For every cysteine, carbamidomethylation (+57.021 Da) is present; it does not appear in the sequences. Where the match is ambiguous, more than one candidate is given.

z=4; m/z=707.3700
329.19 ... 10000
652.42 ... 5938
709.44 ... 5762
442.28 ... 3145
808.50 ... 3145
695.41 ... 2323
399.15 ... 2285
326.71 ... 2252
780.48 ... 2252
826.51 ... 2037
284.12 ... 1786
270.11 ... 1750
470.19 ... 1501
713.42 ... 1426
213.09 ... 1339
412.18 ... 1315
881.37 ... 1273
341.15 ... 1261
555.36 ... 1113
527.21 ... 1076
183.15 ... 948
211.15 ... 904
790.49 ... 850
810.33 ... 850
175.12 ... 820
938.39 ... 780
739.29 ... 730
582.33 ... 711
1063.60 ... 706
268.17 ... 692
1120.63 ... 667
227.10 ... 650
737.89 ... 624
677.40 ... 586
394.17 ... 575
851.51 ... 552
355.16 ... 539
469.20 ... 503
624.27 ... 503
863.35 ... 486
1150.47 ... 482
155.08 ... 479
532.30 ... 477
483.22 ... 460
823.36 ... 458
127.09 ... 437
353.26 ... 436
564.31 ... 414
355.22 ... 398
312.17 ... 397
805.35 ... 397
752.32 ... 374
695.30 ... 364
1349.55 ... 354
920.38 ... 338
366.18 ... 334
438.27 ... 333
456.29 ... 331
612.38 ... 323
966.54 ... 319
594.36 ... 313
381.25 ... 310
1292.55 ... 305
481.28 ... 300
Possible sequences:
1. LTAGLGSLIPEGDAGPDAAGPDAAGPLLPGR | firm
Elemental formula: C123H200N34O42
Precursor mass error: -1.8 ppm
Explained intensity: 83%
Backbone bonds with an ion: 15 of 30
From protein: Carboxypeptidase D (CPD, O75976)
Protein positions: 99-129
Fragment assignments: 127.09 -> int(GP-CO), 155.08 -> int(GP), 175.12 -> y1, 183.15 -> int(IP-CO), 211.15 -> int(IP), 213.09 -> int(PD), 227.10 -> int(PE), 268.17 -> b3-H2O, 270.11 -> int(GPD), 284.12 -> int(PEG), 312.17 -> y3-NH3, 326.71 -> y6²⁺, 329.19 -> y3, 341.15 -> int(DAGP), 355.16 -> int(PDAA), 355.22 -> y7²⁺, 381.25 -> int(GPLL), 399.15 -> int(PEGD), 412.18 -> int(PDAAG), 438.27 -> b5-H2O, 442.28 -> y4, 456.29 -> b5, 470.19 -> int(PEGDA), 527.21 -> int(PEGDAG), 532.30 -> y11²⁺, 555.36 -> y5, 582.33 -> b7-H2O, 652.42 -> y6, 695.41 -> b8-H2O, 709.44 -> y7, 713.42 -> b8, 737.89 -> y16²⁺, 780.48 -> y8, 808.50 -> b9-H2O, 826.51 -> b9, 851.51 -> y9, 966.54 -> y10, 1063.60 -> y11, 1120.63 -> y12

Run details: Source species: Homo sapiens. The enzyme used for digestion was trypsin. For these spectra the fragmentation method was HCD.